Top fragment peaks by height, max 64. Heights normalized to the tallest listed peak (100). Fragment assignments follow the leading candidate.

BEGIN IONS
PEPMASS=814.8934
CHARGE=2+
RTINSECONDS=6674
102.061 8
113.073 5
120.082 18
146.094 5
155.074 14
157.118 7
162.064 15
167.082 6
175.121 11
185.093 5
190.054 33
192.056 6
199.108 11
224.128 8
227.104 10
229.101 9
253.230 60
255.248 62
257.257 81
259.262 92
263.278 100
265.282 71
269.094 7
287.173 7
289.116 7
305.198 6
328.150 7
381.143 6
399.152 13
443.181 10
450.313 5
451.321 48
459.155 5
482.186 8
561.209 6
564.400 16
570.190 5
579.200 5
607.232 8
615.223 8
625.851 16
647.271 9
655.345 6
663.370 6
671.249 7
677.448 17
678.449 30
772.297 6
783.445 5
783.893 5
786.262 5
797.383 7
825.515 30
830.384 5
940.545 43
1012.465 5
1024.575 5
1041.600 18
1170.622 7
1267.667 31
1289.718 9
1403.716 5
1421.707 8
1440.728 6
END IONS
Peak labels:
451.32 → y1
564.40 → y2
678.45 → y3
825.52 → y4
940.55 → y5
1041.60 → y6
1170.62 → y7
190.05 → b1
459.16 → b4
1024.58 → y6-NH3
1421.71 → y10-H2O
570.19 → b5-H2O
786.26 → b7-H2O
328.15 → int(PET)
399.15 → int(DGPE)
443.18 → int(PETD)
120.08 → immonium F
Sequences that fit:
  [+42.0106]-M[+15.9949]DGPETDFNLK[+304.2071], 0.99
Chemical formula: C64[13C]7H110N14[15N]2O25S | Monoisotopic mass: 1627.7724 Da | Share of listed intensity explained: 27% | Bond coverage: 8 of 10 | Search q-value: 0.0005 | Precursor neutral mass: 1627.772 Da | Stretches of unproven order: D2-P4

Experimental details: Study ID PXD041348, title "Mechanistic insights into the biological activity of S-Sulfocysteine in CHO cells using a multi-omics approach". In terms of species, the sample is from Cricetulus griseus. Experimental condition: run type: fraction series; strain: CHO-K1 GS; material: cells; extract: tryptic peptides, high pH reversed-phase fraction; fraction: fraction 1. For digestion, trypsin was used. The experiment used timsTOF Pro as its mass spectrometer.